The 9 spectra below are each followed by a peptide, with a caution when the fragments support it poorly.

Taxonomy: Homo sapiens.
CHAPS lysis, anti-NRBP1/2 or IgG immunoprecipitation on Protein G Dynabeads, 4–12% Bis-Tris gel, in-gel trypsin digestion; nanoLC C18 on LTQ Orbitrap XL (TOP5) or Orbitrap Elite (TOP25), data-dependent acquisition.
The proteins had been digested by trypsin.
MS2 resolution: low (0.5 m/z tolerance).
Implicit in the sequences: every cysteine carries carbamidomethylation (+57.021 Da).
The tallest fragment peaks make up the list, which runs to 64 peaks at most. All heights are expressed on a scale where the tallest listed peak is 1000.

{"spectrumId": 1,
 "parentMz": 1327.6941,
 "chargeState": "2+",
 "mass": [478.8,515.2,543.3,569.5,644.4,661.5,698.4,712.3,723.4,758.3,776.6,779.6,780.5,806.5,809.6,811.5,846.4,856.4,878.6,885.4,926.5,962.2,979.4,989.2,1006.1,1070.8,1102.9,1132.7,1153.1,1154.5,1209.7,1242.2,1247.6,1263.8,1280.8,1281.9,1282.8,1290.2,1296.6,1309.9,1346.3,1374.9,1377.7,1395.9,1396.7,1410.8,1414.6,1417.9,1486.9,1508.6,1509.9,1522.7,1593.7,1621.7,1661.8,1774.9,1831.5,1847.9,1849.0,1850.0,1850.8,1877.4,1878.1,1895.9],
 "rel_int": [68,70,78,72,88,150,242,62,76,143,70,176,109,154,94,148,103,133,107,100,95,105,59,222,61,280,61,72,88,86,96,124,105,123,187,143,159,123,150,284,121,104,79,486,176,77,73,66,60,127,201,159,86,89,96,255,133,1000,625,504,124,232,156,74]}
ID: unknown

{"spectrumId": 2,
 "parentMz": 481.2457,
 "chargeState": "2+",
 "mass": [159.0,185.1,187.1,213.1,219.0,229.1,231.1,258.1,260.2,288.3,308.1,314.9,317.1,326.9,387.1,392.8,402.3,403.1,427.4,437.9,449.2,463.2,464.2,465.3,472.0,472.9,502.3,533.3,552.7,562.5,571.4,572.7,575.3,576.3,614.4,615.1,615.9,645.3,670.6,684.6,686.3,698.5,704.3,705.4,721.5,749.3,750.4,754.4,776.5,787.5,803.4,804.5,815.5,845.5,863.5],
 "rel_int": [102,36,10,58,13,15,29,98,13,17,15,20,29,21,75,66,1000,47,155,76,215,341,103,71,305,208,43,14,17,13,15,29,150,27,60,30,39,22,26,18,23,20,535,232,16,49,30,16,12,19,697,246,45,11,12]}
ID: SAVEDE(+14.02)GLK 85%
Error: +0.5 ppm
Intensity explained: 66%
Protein match: Heat shock 70 kDa protein 1A (HSPA1A, P0DMV8)
Ion assignments: b2 = 159.0, b3 = 258.1, y3 = 317.1, b4 = 387.1, y7^2+ = 402.3, y8^2+ = 437.9, p-H2O^2+ = 472.0, b5 = 502.3, y5 = 575.3, y5 isotope = 576.3, b6 = 645.3, y6-H2O = 686.3, y6 = 704.3, y6 isotope = 705.4, y7 = 803.4, y7 isotope = 804.5, b8 = 815.5

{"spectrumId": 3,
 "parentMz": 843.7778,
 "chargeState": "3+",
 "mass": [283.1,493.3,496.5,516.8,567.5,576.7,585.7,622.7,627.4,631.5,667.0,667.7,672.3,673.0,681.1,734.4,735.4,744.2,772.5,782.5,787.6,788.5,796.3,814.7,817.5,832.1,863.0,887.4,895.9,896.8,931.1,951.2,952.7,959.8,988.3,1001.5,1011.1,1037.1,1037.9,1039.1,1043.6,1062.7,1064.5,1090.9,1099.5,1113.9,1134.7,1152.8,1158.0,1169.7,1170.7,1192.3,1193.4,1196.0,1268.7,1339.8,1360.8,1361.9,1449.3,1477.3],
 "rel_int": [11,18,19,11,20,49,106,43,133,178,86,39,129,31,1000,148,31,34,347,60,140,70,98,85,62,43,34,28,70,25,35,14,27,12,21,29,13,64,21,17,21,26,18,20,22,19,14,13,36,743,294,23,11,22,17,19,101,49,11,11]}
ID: (+26.02)-AHEEQLKEAQAVPATLPELEATK 35%
Ion assignments: b4 = 493.3, y11^2+ = 585.7, b11^2+ = 631.5, b12^2+ = 681.1, b6 = 734.4, b6 isotope = 735.4, y7 = 787.6, y7 isotope = 788.5, b16-H2O^2+ = 863.0, y9 = 1001.5, b9 = 1062.7, y11 = 1169.7, y11 isotope = 1170.7, b22^2+ = 1192.3, y13 = 1339.8, b12 = 1360.8, b12 isotope = 1361.9

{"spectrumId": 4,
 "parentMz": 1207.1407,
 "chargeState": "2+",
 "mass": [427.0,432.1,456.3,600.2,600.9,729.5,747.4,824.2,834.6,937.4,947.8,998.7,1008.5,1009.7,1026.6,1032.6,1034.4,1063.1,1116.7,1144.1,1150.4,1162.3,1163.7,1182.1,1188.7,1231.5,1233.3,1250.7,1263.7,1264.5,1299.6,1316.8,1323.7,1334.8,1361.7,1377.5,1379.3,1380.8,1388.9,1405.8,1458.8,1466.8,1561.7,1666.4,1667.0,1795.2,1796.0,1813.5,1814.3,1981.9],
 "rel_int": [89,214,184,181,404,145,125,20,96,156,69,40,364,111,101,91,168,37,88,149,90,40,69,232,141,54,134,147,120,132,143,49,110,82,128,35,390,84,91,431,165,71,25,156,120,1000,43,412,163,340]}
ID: (+26.02)-DLSAAGIGLLAAATQSLSM(+15.99)PASLGR 90%
Error: -0.6 ppm
Intensity explained: 31%
Protein match: Matrin-3 (MATR3, P43243)
Ion assignments: y4 = 432.1, y6 = 600.2, y7 = 747.4, b10 = 937.4, b11 = 1008.5, b11 isotope = 1009.7, y10 = 1034.4, y11 = 1162.3, y12 = 1263.7, b15-H2O = 1361.7, y14 = 1405.8, b16 = 1466.8, b17-H2O = 1561.7, b21 = 1981.9

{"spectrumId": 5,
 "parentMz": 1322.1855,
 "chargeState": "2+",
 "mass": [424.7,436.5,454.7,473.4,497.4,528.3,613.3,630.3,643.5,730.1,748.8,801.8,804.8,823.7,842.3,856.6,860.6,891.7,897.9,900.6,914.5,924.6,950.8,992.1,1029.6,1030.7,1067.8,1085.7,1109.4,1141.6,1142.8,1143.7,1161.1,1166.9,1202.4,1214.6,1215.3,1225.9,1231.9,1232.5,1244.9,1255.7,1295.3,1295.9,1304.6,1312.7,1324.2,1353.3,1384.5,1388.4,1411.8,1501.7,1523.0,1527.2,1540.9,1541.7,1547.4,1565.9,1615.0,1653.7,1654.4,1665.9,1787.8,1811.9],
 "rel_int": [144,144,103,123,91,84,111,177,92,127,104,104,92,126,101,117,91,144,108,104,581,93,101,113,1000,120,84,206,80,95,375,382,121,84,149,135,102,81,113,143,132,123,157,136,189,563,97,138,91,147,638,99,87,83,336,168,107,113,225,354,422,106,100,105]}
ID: SM(+15.99)GGAVSAAELLEVGILDE(+14.02)QAVQGLR 35%
Ion assignments: y4 = 473.4, y6 = 643.5, y8 = 914.5, y9 = 1029.6, y9 isotope = 1030.7, b12-H2O = 1085.7, y10 = 1142.8, b13-H2O = 1214.6, b13 = 1232.5, y11 = 1255.7, y12 = 1312.7, y13 = 1411.8, b16 = 1501.7, y14 = 1540.9, b17 = 1615.0, y15 = 1653.7

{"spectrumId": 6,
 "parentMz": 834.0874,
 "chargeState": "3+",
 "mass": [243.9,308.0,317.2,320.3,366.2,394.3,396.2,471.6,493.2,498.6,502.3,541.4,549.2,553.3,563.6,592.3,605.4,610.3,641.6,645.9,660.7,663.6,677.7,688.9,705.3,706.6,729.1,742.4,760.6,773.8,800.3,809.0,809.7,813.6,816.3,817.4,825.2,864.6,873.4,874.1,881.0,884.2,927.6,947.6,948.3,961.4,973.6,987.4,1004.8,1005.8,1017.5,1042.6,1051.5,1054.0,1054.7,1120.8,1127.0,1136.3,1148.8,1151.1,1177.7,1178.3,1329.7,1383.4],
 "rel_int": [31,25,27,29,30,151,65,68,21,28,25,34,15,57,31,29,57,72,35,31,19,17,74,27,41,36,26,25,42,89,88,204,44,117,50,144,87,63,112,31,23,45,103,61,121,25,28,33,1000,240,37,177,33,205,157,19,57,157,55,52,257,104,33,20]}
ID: (+26.02)-FGYVDFESAEDLEKALELTGLK 85%
Error: -0.7 ppm
Intensity explained: 46%
Protein match: Nucleolin (NCL, P19338)
Ion assignments: y3 = 317.2, a3 = 366.2, b3 = 394.3, b4 = 493.2, y7 = 773.8, y15-H2O^2+ = 800.3, y15^2+ = 809.0, y16^2+ = 873.4, y18^2+ = 1004.8, b9 = 1042.6, y19^2+ = 1054.0, b21^2+ = 1177.7, y12 = 1329.7

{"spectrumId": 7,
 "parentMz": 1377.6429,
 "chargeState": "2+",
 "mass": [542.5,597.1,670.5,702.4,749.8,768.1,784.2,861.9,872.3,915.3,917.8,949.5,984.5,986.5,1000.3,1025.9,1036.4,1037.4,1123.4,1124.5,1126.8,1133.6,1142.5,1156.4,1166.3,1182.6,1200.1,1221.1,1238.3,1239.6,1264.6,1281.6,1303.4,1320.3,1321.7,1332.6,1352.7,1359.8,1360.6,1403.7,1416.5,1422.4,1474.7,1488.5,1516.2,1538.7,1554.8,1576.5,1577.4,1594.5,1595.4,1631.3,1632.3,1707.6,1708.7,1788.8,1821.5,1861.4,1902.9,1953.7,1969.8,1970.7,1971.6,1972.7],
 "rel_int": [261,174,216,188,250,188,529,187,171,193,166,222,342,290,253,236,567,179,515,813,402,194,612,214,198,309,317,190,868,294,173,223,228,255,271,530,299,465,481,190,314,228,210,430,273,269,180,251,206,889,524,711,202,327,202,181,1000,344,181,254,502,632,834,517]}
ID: LLEDGE(+14.02)DFNLGDALDSSNSMQTIQK 35%; alternatively LLE(+14.02)DGEDFNLGDALDSSNSMQTIQK 20%; alternatively LLED(+14.02)GEDFNLGDALDSSNSMQTIQK 15%; alternatively LLEDGED(+14.02)FNLGDALDSSNSMQTIQK 10%
The site of the modification is ambiguous.
Protein match: Keratin, type I cytoskeletal 18 (KRT18, P05783)
Ion assignments (top candidate): b7-H2O = 768.1, b8-H2O = 915.3, y8 = 949.5, y9 = 1036.4, y9 isotope = 1037.4, y10 = 1123.4, y21^2+ or b10-H2O = 1142.5, y22^2+ = 1200.1, y11 = 1238.3, y23^2+ = 1264.6, b12 = 1332.6, b13 = 1403.7, y13 = 1422.4, y15-H2O = 1576.5, y15-H2O isotope = 1577.4, y15 = 1594.5, y15 isotope = 1595.4, b15 = 1631.3, b15 isotope = 1632.3, y16 = 1707.6, y16 isotope = 1708.7, y17 = 1821.5

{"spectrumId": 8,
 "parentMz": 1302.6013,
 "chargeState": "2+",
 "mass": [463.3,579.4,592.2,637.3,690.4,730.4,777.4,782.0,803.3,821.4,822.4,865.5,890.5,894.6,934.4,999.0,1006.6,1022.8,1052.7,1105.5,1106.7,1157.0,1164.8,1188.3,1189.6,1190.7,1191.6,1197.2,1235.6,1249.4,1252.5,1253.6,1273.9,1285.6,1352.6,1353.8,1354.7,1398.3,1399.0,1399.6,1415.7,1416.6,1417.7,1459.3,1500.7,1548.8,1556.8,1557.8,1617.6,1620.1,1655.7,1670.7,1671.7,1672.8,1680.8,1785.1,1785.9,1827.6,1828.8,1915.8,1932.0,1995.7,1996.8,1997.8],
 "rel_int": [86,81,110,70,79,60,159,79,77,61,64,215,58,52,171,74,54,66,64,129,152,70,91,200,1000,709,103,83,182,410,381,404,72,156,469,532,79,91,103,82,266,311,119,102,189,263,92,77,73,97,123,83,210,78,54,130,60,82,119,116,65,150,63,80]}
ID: (+42.01)-SVSLTCMINGFYPSDISVEWEK 40%
Ion assignments: y6 = 777.4, b7-H2O = 803.3, b7 = 821.4, y7 = 890.5, b8 = 934.4, b10 = 1105.5, y10 = 1189.6, y10 isotope = 1190.7, b11-NH3 = 1235.6, b11 = 1252.5, y11 = 1352.6, b12 = 1415.7, y13 = 1556.8, y13 isotope = 1557.8, y14 = 1670.7

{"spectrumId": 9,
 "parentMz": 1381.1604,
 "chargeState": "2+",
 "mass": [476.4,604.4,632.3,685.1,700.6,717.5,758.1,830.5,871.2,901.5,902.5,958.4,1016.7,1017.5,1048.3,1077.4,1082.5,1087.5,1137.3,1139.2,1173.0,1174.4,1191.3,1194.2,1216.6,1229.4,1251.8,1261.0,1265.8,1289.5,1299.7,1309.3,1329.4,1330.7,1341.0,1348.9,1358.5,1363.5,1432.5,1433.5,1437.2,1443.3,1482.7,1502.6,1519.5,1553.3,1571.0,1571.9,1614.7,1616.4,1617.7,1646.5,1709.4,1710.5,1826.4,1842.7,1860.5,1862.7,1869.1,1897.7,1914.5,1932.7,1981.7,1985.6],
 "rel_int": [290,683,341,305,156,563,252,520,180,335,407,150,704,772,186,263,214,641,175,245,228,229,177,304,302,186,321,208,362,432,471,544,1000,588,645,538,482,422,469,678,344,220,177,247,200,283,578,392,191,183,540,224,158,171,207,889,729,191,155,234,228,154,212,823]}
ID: LQM(+15.99)EAGLCEE(+14.02)QLNQADALLQSDVR 30%; alternatively LQM(+15.99)EAGLCE(+14.02)EQLNQADALLQSDVR 5%
The site of the modification is ambiguous.
Ion assignments (top candidate): y4 = 476.4, y5 = 604.4, y6 = 717.5, y7 = 830.5, y8 = 901.5, b8-NH3 = 902.5, y9 = 1016.7, b9 = 1048.3, y10 = 1087.5, b10-NH3 = 1174.4, b10 = 1191.3, y22^2+ = 1261.0, b12 = 1432.5, y14 = 1571.0, y14 isotope = 1571.9, y16 = 1842.7